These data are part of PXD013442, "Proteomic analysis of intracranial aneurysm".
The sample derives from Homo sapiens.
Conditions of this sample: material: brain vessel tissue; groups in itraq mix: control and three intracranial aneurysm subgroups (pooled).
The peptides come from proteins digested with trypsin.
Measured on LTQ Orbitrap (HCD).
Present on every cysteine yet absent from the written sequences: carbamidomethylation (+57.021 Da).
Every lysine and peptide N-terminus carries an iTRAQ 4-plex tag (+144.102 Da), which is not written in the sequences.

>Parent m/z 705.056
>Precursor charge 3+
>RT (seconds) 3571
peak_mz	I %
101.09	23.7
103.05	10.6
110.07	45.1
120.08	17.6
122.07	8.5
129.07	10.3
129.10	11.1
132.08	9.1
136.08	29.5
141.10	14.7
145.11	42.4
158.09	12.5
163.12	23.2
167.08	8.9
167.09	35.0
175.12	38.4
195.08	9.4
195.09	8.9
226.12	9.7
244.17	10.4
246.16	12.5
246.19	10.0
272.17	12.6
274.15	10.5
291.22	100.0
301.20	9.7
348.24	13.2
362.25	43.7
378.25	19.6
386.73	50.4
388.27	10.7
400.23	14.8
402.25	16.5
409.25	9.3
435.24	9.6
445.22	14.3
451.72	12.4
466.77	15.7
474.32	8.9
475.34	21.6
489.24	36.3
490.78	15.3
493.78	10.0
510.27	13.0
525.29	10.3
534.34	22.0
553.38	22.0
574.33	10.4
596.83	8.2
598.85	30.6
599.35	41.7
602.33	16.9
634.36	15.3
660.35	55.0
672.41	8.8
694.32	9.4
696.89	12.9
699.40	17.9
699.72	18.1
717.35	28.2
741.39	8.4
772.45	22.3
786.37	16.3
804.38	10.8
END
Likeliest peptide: ETNLDSLPLVDTHSKR, 0.99
Molecular formula: C85[13C]6H153N25[15N]2O30
Calculated monoisotopic mass: 2112.1419 Da
Cleavages seen: 10 of 15
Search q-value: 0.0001
Source protein: Vimentin (VIM, P08670)
Organism: Homo sapiens
Order not shown by the fragments: T2-N3, P8-L9, V10-D11, T12-H13, S14-K15
Peak identities: immonium H at 110.07 | tag ion at 145.11 | y1-NH3 at 158.09 | y1 at 175.12 | a1 at 246.16 | b1 at 274.15 | y5^2 at 386.73 | y6-H2O^2 at 435.24 | b3 at 489.24 | y7^2 at 493.78 | y3 at 534.34 | a4 at 574.33 | y9^2 at 598.85 | y9^2 isotope at 599.35 | b4 at 602.33 | b5 at 717.35 | y5 at 772.45 | b6-H2O at 786.37 | b6 at 804.38